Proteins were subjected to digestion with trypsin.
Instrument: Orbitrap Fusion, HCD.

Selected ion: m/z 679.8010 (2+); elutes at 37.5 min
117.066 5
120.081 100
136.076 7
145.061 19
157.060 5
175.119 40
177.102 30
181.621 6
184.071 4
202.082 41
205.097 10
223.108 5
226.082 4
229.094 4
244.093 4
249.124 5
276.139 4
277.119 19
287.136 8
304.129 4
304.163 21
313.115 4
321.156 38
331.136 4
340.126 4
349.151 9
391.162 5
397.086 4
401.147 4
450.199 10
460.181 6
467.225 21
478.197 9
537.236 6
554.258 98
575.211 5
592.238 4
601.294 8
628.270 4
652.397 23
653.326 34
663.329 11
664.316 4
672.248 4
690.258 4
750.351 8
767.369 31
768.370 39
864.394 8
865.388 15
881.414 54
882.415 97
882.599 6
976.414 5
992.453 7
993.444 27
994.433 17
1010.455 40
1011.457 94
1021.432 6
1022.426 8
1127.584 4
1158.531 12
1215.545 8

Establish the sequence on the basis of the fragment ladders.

The precursor m/z of 679.8010 at charge 2+ translates to a neutral mass of 1357.587 Da.

In the y series, reading runs from the C-terminus and begins at water plus a proton (19.018):
y1 175.119: +156.101 = R
y2 304.163: +129.044 = E
y3 467.225: +163.062 = Y
y4 554.258: +87.033 = S
y5 653.326: +99.068 = V
y6 767.369: +114.043 = N
y7 881.414: +114.045 = N
y8 1010.455: +129.041 = E
MH+ exceeds the last y ion by 348.14, corresponding to a gap, left open

Take a proton (1.007) as the start and read the b series from the N-terminus:
b2 145.061: +144.054 = a gap, perhaps G + S
b3 202.082: +57.021 = G
b4 349.151: +147.069 = F
b5 478.197: +129.046 = E
b6 592.238: +114.041 = N

Combined: [gap 144.054]GFENNVSYER. These steps give only the mass of each gap.

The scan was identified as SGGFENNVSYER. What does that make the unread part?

144.054 Da is SG, whose residues add up to 144.053.
Calculated mass 1357.590 Da; observed 1357.587 Da.

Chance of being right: 99%
Fragment matches: y1 +R 175.119; y2 +E 304.163; y3 +Y 467.225; y4 +S 554.258; y5 +V 653.326; y6 +N 767.369; y7 +N 881.414; y8 +E 1010.455; b2 +SG 145.061; b3 +G 202.082; b4 +F 349.151; b5 +E 478.197; b6 +N 592.238; y2-NH3 287.136; y3-NH3 450.199; y4-NH3 537.236; y7-NH3 864.394; y8-H2O 992.453; b3-H2O 184.071; b5-H2O 460.181; b6-NH3 575.211; a2 117.066; a4 321.156; internal GF-CO 177.102; internal GF 205.097; internal EN-H2O 226.082; internal NN 229.094; internal EN 244.093; internal FE-CO 249.124; internal FE 277.119; internal FEN 391.162; imm. F 120.081; imm. Y 136.076